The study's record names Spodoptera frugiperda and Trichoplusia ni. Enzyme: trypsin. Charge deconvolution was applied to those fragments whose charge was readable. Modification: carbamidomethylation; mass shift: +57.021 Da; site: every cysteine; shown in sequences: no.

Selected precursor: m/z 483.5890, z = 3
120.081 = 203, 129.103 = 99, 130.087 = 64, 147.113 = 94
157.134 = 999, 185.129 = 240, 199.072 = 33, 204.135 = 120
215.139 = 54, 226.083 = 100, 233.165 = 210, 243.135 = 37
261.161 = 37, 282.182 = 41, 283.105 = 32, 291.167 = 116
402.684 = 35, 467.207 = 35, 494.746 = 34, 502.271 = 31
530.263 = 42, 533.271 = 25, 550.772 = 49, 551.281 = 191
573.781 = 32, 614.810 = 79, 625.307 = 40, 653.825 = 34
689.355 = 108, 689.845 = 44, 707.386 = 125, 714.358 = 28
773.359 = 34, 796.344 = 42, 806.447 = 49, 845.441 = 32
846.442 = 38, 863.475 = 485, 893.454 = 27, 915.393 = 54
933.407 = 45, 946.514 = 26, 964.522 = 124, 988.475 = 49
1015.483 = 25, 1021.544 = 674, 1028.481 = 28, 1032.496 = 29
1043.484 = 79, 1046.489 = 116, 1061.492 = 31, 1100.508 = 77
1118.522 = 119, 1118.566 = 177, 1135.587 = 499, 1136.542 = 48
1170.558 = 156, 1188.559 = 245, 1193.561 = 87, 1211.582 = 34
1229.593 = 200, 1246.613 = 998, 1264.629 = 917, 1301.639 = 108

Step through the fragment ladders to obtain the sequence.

A neutral mass of 1447.745 Da follows from the precursor at m/z 483.5890 with charge 3+.

y ladder as read from the C-terminus, with water plus a proton (19.018) as the base:
y1 147.113: +128.095 = K
y2 204.135: +57.022 = G
y3 291.167: +87.032 = S
y5 551.281: +260.114 = a gap, perhaps L/I + M(+15.99), or P + Y
y6 707.386: +156.105 = R
y7 806.447: +99.061 = V
y8 863.475: +57.028 = G
y9 964.522: +101.047 = T
y10 1021.544: +57.022 = G
y11 1135.587: +114.043 = N
y12 1264.629: +129.042 = E
From the final y ion to the full peptide (MH+): 184.12 = a gap, perhaps A + L/I

These steps get as far as [gap 184.12]ENGTGVR[gap 260.114]SGK, leaving the gaps open.

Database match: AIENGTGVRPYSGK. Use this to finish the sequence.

- AI: calculated 184.121, observed 184.12
- PY: calculated 260.116, observed 260.114
Total: 1447.742 Da calculated, 1447.745 Da from the precursor.

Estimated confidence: 99%
What each peak is: 157.134 = a2, 1246.613 = y12-H2O, 1264.629 = y12, 1021.544 = y10, 1135.587 = y11, 863.475 = y8, 185.129 = b2, 551.281 = y5, 1118.566 = y11-NH3, 707.386 = y6, 964.522 = y9, 204.135 = y2, 291.167 = y3, 689.355 = y13++, 129.103 = y1-H2O, 147.113 = y1, 130.087 = y1-NH3, 215.139 = int IE-CO, 806.447 = y7, 846.442 = y8-NH3, 243.135 = int IE, 502.271 = y10-H2O++, 946.514 = y9-H2O, 533.271 = y5-H2O